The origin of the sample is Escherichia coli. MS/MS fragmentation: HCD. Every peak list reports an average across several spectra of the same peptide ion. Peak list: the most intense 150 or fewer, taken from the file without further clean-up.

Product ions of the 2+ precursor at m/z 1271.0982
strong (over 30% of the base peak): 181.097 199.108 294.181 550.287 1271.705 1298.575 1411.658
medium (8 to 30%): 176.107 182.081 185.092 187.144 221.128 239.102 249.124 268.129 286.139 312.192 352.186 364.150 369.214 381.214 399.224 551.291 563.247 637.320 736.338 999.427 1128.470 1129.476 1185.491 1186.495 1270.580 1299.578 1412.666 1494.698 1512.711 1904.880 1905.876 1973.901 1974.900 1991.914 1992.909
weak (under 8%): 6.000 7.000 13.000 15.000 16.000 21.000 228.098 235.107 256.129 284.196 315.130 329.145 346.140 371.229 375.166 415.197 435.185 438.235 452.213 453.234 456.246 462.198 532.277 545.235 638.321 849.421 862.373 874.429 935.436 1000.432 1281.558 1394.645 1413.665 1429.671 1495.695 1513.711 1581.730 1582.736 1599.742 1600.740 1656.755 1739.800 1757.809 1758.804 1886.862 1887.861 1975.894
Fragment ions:
- 182.081: y_1 +Y
- 239.102: y_2 +G
- 352.186: y_3 +L
- 453.234: y_4 +T
- 550.287: y_5 +P
- 637.320: y_6 +S
- 249.124: b_2 +FT
- 364.150: b_3 +D
- 435.185: b_4 +A
- 563.247: b_5 +Q
- 862.373: b_8 +GNQ
- 999.427: b_9 +H
- 1128.470: b_10 +E
- 1185.491: b_11 +G
- 1298.575: b_12 +I
- 1411.658: b_13 +I
- 1512.711: b_14 +T
- 1599.742: b_15 +S
- 1656.755: b_16 +G
- 1757.809: b_17 +T
- 1904.880: b_18 +F
- 1991.914: b_19 +S
- 532.277: y_5-H2O
- 346.140: b_3-H2O
- 545.235: b_5-H2O
- 1281.558: b_12-NH3
- 1394.645: b_13-NH3
- 1494.698: b_14-H2O
- 1581.730: b_15-H2O
- 1739.800: b_17-H2O
- 1886.862: b_18-H2O
- 1973.901: b_19-H2O
- 221.128: a_2
- 1270.580: a_12
- 181.097: internal PT-H2O
- 185.092: internal SP
- 199.108: internal PT
- 235.107: internal FS
- 268.129: internal SPT-H2O
- 284.196: internal GII
- 286.139: internal SPT
- 294.181: internal PTL-H2O
- 312.192: internal PTL
- 315.130: internal DAQ
- 369.214: internal PTLG
- 399.224: internal SPTL
- 551.291: y_5 isotope
- 638.321: y_6 isotope
- 1000.432: b_9 isotope
- 1129.476: b_10 isotope
- 1186.495: b_11 isotope
- 1299.578: b_12 isotope
- 1412.666: b_13 isotope
- 1413.665: b_13 2nd isotope
- 1495.695: b_14-H2O isotope
- 1513.711: b_14 isotope
- 1582.736: b_15-H2O isotope
- 1600.740: b_15 isotope
- 1758.804: b_17 isotope
- 1887.861: b_18-H2O isotope
- 1905.876: b_18 isotope
- 1974.900: b_19-H2O isotope
- 1975.894: b_19-H2O 2nd isotope
- 1992.909: b_19 isotope
Proposed sequence: FTDAQGNQHEGIITSGTFSPTLGY
How sure: very strong, 99%
PTMs: none
Molecular formula: C112H165N29O39
Share of listed intensity explained: 86%
Bond coverage: 20 of 23
Residues the ladder does not order: F1-T2, G6-Q8